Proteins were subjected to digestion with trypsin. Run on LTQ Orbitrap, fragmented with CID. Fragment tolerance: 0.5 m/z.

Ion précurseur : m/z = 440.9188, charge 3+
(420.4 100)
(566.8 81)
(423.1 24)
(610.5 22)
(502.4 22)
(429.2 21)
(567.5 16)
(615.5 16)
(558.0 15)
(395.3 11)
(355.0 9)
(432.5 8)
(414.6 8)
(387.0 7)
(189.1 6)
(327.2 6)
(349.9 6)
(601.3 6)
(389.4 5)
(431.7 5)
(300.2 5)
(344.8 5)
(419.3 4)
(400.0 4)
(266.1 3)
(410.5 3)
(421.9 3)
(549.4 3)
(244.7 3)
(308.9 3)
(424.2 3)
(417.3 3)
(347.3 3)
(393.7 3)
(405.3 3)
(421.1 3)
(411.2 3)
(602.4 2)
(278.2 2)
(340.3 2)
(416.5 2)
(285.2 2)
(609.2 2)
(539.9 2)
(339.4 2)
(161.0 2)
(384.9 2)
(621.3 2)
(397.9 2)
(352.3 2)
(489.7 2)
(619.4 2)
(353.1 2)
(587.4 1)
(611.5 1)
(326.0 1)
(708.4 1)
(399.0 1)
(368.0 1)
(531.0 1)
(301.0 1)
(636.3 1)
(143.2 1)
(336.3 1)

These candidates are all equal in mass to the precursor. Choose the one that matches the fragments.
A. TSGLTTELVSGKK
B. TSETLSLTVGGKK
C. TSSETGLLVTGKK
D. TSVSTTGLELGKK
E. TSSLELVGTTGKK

B, sequence TSETLSLTVGGKK. The counts of b and y ions that match are 6 for A, 10 for B, 5 for C, 5 for D and 5 for E.

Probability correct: 99%
Fragment ions:
ion	m/z
b2	189.1
b3-H2O	300.2
y4	389.4
y8²⁺	395.3
b4	419.3
y10²⁺	502.4
y11-H2O²⁺	558.0
y11²⁺	566.8
y12²⁺	610.5